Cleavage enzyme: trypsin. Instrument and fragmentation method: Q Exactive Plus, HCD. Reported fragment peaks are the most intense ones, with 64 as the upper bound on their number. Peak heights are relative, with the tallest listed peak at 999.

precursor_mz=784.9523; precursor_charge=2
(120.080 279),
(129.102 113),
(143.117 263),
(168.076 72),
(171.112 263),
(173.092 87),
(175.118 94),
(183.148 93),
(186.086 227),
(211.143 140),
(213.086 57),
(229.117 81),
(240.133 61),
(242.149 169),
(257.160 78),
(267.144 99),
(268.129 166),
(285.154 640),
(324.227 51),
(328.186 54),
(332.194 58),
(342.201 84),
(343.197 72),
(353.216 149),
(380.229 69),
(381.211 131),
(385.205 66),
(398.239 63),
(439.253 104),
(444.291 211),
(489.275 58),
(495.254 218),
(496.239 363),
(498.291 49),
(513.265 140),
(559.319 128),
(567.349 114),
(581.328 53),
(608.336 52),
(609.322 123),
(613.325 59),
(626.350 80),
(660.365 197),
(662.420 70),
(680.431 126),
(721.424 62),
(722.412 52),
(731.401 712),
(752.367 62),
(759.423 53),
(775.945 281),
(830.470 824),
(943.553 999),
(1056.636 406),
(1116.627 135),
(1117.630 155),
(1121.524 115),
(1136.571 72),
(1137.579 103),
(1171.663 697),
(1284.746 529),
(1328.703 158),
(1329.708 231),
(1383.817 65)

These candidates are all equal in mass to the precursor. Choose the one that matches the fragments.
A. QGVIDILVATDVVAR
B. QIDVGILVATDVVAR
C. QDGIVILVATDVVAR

Option A.

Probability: 0.99
Explained peaks:
| m/z | ion |
|---|---|
| 943.553 | y9 |
| 830.470 | y8 |
| 731.401 | y7 |
| 1171.663 | y11 |
| 285.154 | b3 |
| 1284.746 | y12 |
| 1056.636 | y10 |
| 496.239 | b5-NH3 |
| 775.945 | p-H2O 2+ |
| 143.117 | int VA-CO |
| 171.112 | int VA |
| 186.086 | b2 |
| 495.254 | b5-H2O |
| 444.291 | y4 |
| 660.365 | y6 |
| 268.129 | b3-NH3 |
| 513.265 | b5 |
| 381.211 | b4-NH3 |
| 559.319 | y5 |
| 609.322 | b6-NH3 |
| 267.144 | b3-H2O |
| 175.118 | y1 |
| 173.092 | int AT |
| 342.201 | int IDI |
| 229.117 | int ID |
| 626.350 | b6 |
| 257.160 | a3 |
| 168.076 | b2-H2O |
| 380.229 | b4-H2O |
| 385.205 | int GVID |
| 1383.817 | y13 |
| 398.239 | b4 |
| 721.424 | b7-H2O |
| 328.186 | int VID |
| 608.336 | b6-H2O |
| 722.412 | b7-NH3 |